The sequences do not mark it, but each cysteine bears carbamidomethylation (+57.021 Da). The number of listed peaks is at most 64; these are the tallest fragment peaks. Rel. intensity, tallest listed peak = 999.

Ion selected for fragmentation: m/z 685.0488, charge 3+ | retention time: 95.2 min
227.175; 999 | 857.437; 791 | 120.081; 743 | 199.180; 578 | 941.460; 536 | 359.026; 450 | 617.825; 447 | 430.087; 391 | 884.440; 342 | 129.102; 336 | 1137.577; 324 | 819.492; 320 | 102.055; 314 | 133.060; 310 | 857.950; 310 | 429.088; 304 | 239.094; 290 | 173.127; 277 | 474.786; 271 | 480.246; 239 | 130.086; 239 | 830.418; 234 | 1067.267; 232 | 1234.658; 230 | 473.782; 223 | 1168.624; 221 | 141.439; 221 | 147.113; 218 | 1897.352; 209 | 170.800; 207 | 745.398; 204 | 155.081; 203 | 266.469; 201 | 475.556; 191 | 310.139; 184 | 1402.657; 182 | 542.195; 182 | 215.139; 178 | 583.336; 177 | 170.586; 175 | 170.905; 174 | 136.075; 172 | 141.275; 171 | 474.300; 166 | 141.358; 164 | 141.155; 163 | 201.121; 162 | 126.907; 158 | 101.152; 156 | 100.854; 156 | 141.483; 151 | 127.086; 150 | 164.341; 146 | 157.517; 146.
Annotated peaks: 147.113 is y1 +K, 884.440 is y8, 941.460 is y9 +G, 1137.577 is y11 +PV, 1234.658 is y12 +P, 617.825 is y12++, 857.437 is y17++, 227.175 is b2 +II, 819.492 is b8, 129.102 is y1-H2O, 130.086 is y1-NH3, 201.121 is y2-NH3, 199.180 is a2, 310.139 is internal-PPD, 480.246 is internal-PPDLG, 120.081 is Imm-F
Ranked matches:
1. IIIPPDLGPPVGPSTFFSAK (prob. 90%)
Modifications: none; Elemental formula: C99H153N21O26; Theoretical neutral mass: 2052.1296 Da; Share of listed intensity explained: 45%; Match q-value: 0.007; Protein match: peptidylprolyl isomerase (AXG93_3678s1060, A0A176W7Y0); Precursor neutral mass: 2052.125 Da; Residues the ladder does not order: P4-G8, P10-V11, P13-A19

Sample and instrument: Biological source: Marchantia polymorpha. Digestion protease: trypsin. Which instrument and fragmentation? Q Exactive Plus and HCD.